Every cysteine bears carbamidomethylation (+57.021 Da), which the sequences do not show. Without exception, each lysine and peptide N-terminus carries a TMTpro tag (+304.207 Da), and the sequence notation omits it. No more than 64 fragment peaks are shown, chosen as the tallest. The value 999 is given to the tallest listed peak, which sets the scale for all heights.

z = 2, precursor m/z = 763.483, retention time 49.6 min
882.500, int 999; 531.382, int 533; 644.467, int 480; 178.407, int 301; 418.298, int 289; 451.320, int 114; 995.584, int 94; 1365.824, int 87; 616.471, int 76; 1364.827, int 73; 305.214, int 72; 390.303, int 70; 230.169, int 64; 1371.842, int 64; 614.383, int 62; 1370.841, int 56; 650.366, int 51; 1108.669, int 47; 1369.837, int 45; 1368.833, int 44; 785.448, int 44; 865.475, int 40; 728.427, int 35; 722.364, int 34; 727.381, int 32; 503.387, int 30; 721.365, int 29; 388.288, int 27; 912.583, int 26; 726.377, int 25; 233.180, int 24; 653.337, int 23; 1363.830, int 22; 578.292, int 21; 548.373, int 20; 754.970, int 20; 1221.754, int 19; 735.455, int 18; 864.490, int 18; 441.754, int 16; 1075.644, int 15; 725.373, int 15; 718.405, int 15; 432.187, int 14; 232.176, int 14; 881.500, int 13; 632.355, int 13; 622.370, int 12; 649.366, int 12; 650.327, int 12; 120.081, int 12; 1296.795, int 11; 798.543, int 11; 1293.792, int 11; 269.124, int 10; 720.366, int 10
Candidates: {"LLIPGNYK": 0.99}
Molecular formula: C60[13C]14H122N12[15N]4O17; Share of listed intensity explained: 71%; Bond coverage: 7 of 7; Source protein: Carboxypeptidase E (CPE, P16870); Organism: Homo sapiens; Stretches of unproven order: none
Peak annotations:
269.124 → internal-PGN
305.214 → whole tag
390.303 → a1
418.298 → b1
432.187 → internal-PGNY
441.754 → y5 2+
451.320 → y1
503.387 → a2
531.382 → b2
614.383 → y2
616.471 → a3
644.467 → b3
728.427 → y3
754.970 → precursor-NH3 2+
785.448 → y4
798.543 → b5
865.475 → y5-NH3
882.500 → y5
912.583 → b6
995.584 → y6
1075.644 → b7
1108.669 → y7

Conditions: Sample organism: Homo sapiens. The protease used was trypsin. Instrument used: Orbitrap Fusion Lumos. Fragmentation used: HCD.